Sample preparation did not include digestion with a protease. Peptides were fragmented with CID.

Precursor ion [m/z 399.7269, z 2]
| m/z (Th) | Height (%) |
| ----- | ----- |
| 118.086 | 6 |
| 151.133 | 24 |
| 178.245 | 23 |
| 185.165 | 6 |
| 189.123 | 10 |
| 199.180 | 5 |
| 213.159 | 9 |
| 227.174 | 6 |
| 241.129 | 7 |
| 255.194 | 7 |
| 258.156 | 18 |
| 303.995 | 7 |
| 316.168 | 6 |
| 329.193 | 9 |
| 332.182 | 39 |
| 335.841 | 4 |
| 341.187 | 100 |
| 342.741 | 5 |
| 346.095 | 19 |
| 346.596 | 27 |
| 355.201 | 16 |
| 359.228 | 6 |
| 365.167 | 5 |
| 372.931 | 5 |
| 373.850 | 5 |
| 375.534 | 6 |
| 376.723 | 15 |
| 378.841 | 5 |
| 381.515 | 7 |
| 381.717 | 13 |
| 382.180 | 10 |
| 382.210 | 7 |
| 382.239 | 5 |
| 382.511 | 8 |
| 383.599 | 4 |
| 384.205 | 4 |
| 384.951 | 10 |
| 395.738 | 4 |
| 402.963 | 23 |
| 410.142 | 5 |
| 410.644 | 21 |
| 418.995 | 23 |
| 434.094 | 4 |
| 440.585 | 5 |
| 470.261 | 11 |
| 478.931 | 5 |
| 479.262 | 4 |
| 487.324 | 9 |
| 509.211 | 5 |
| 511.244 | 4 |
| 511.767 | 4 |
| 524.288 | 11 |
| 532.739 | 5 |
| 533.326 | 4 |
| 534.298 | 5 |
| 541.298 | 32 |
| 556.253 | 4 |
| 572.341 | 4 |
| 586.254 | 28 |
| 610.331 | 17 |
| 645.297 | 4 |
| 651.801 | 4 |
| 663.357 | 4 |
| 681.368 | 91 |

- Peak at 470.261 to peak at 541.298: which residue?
  The distance between the peaks is 71.037, which fits the residue mass of alanine (A), 71.037.

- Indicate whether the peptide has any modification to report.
  No, there is none to report.

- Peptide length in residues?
  Residues: 8.

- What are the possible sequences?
  TRAPPSAV (prob. 0.98)

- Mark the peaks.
  118.086  y1
189.123  y2
241.129  b2-NH3
258.156  b2
329.193  b3
332.182  b7-H2O^2+
341.187  b7^2+
355.201  y4-H2O
470.261  y5
541.298  y6
610.331  b6
663.357  b7-H2O
681.368  b7

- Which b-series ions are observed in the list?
  b2, b3, b6 and b7.

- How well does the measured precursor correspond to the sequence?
  The m/z calculates to 399.7271, so the error is -0.4 ppm.

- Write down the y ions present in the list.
  y1, y2, y5 and y6.

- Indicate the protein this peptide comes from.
  Protein preY, mitochondrial (PYURF, Q96I23), residues 16 to 23.